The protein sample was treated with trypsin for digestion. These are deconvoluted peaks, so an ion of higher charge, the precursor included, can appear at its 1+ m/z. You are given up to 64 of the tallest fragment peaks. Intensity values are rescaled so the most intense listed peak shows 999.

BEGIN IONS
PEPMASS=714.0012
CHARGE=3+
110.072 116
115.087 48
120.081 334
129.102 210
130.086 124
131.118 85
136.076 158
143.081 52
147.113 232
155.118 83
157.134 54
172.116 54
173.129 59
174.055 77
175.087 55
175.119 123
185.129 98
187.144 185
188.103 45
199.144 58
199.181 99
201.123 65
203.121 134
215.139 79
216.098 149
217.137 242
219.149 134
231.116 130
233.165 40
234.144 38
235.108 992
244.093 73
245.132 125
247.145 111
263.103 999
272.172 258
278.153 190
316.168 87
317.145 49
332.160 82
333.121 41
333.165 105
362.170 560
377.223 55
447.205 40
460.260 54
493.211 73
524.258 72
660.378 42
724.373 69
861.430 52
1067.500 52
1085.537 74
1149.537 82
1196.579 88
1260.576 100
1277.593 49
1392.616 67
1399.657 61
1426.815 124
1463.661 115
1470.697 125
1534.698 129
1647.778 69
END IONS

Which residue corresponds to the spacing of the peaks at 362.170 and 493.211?
Observed difference: 131.041. Matching residue: methionine (M). Residue mass: 131.040.

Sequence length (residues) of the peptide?
The peptide is 19 residues long.

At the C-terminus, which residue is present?
It is lysine (K).

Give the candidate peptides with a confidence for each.
#1 DFVMIAADQSNSHSIM(ox)VMK (99%)

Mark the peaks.
147.113 y1+, 278.153 y2+, 377.223 y3+, 524.258 y4+, 724.373 y6+, 861.430 y7+, 1149.537 y10+, 1277.593 y11+, 1392.616 y12+, 1463.661 y13+, 1534.698 y14+, 1647.778 y15+, 263.103 b2+, 362.170 b3+, 493.211 b4+, 129.102 y1-H2O+, 130.086 y1-NH3+, 460.260 y4-CH4SO+, 660.378 y6-CH4SO+, 1085.537 y10-CH4SO+, 1260.576 y11-NH3+, 1399.657 y13-CH4SO+, 1470.697 y14-CH4SO+, 235.108 a2+, 115.087 internal AA-CO, 143.081 internal AA, 157.134 internal IA-CO, 173.129 internal SI-CO, 185.129 internal IA, 188.103 internal QS-CO, 201.123 internal SI, 203.121 internal VM-CO, 216.098 internal QS, 217.137 internal MI-CO, 219.149 internal FV-CO, 231.116 internal VM, 244.093 internal DQ, 245.132 internal MI, 247.145 internal FV, 316.168 internal MIA, 110.072 imm H, 120.081 imm F